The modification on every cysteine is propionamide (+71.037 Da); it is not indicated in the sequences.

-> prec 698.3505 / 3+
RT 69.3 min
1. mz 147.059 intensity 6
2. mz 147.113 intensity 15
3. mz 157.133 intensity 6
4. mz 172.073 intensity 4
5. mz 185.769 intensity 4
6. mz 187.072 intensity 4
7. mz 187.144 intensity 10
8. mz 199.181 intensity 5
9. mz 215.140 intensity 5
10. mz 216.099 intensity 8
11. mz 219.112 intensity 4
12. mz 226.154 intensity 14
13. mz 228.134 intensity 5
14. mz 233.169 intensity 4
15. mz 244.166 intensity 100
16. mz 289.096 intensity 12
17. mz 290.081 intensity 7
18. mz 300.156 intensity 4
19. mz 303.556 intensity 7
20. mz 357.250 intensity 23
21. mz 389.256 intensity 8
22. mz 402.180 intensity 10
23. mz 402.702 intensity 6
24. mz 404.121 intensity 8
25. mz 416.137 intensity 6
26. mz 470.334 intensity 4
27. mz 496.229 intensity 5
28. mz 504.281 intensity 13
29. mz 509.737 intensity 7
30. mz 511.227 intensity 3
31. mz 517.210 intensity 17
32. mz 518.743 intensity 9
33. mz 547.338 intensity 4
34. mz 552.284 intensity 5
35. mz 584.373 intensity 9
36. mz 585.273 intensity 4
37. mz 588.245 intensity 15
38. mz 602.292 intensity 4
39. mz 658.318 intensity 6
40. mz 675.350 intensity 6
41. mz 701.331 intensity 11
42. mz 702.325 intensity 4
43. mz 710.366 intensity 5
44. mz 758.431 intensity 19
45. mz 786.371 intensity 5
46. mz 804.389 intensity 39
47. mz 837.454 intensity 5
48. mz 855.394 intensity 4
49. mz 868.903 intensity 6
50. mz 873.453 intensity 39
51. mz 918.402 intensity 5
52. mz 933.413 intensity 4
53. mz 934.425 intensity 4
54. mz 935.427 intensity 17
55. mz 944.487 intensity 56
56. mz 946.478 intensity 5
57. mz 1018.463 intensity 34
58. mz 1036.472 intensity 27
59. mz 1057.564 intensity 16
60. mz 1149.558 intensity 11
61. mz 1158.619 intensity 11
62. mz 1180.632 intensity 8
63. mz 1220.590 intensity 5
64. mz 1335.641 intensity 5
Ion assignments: 147.113 is y1 +K, 244.166 is y2 +P, 357.250 is y3 +L, 470.334 is y4 +L, 584.373 is y5 +N, 758.431 is y6 +C, 873.453 is y7 +D, 944.487 is y8 +A, 1057.564 is y9 +L, 1158.619 is y10 +T, 389.256 is b3 +KFL, 504.281 is b4 +D, 675.350 is b6 +GN, 804.389 is b7 +E, 402.702 is b7++, 935.427 is b8 +M, 1036.472 is b9 +T, 518.743 is b9++, 1149.558 is b10 +L, 1220.590 is b11 +A, 1335.641 is b12 +D, 868.903 is b15++ +CNL, 226.154 is y2-H2O, 701.331 is y12-NH3++, 658.318 is b6-NH3, 786.371 is b7-H2O, 918.402 is b8-NH3, 1018.463 is b9-H2O, 509.737 is b9-H2O++, 602.292 is b11-NH3++, 172.073 is internal-GN, 187.072 is internal-AD, 187.144 is internal-TL-CO, 215.140 is internal-TL, 228.134 is internal-NL, 289.096 is internal-CN, 290.081 is internal-DC, 300.156 is internal-LAD, 402.180 is internal-CNL, 404.121 is internal-DCN, 517.210 is internal-DCNL
Candidate: KFLDGNEMTLADCNLLPK 99%
Formula: C91H149N23O29S2 | Calculated mass: 2092.0333 Da | Precursor error: -1.7 ppm | Explained intensity: 83% | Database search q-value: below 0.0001 | Source protein: Chloride intracellular channel protein 4 (CLIC4, Q9XSA7) | Residues: 177-194 | Precursor neutral mass: 2092.030 Da

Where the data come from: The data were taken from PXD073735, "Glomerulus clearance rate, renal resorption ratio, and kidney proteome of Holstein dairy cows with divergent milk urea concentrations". The sample material stems from Bos taurus. The peptides come from proteins digested with trypsin. Run on Q Exactive HF.